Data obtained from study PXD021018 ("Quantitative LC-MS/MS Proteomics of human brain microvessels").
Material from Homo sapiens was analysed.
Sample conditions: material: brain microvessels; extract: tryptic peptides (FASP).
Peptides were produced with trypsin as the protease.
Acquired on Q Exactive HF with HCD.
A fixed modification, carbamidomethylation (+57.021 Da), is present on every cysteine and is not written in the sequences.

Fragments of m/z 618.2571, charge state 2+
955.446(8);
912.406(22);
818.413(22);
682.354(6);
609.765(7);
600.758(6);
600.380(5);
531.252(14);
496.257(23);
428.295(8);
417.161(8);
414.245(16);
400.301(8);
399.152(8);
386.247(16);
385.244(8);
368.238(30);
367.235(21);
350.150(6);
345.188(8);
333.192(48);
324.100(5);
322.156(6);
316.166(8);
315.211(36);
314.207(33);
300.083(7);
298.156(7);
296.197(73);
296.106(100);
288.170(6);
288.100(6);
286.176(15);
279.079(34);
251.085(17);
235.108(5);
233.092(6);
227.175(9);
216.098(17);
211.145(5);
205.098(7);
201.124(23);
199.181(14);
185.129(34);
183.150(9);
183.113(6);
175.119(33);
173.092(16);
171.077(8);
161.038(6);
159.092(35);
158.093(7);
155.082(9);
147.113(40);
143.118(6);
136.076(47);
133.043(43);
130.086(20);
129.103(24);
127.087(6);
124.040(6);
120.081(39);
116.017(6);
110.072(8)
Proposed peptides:
  CYDDSVYWK: 0.99
Modifications: only the fixed ones
Precursor error: +2.6 ppm
Cleavages seen: 5 of 8
Specificity: one end was not made by the enzyme
Order not shown by the fragments: C1-Y2, S5-V6
Peaks accounted for: y1 at 147.113; y2 at 333.192; y3 at 496.257; y5 at 682.354; y7 at 912.406; b2 at 324.100; y1-H2O at 129.103; y1-NH3 at 130.086; y2-NH3 at 316.166; a1 at 133.043; a2 at 296.106; DDSV internal at 417.161; imm Y at 136.076; imm W at 159.092